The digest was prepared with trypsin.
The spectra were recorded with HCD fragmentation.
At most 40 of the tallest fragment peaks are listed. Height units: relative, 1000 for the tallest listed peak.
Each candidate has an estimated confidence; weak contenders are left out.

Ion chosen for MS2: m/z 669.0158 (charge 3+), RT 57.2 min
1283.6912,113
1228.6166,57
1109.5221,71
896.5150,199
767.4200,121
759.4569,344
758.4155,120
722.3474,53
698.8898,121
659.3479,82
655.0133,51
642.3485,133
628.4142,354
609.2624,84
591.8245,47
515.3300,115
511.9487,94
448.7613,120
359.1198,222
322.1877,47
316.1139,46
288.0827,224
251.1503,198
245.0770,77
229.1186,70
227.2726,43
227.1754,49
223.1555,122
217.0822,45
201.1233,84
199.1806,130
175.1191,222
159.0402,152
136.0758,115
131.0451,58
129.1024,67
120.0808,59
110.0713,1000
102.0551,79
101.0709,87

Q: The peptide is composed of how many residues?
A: 17 residues long.

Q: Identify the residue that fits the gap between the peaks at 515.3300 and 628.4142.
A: Here the gap is 113.0842, a match for leucine or isoleucine (L/I) with its residue mass of 113.0841.

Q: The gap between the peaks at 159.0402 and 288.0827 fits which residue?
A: For a gap of 129.0425, the match is glutamate (E), with residue mass 129.0426.

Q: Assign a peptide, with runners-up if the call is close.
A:
* (carb)-DEALHLTGTQHMLNLLR (probable)

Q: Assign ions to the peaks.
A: 110.0713 -> immonium H, 628.4142 -> y5, 759.4569 -> y6, 288.0827 -> b2, 175.1191 -> y1, 359.1198 -> b3, 896.5150 -> y7, 251.1503 -> internal LH, 159.0402 -> b1, 642.3485 -> y11(2+), 199.1806 -> internal LL-CO, 223.1555 -> internal LH-CO, 767.4200 -> y13(2+), 698.8898 -> y12(2+), 448.7613 -> y7(2+), 758.4155 -> y13-H2O(2+), 515.3300 -> y4, 1283.6912 -> y11, 101.0709 -> immonium Q, 609.2624 -> b5, 102.0551 -> immonium E, 1109.5221 -> b10, 131.0451 -> a1, 722.3474 -> b6, 227.1754 -> internal LL, 591.8245 -> y10(2+), 322.1877 -> internal ALH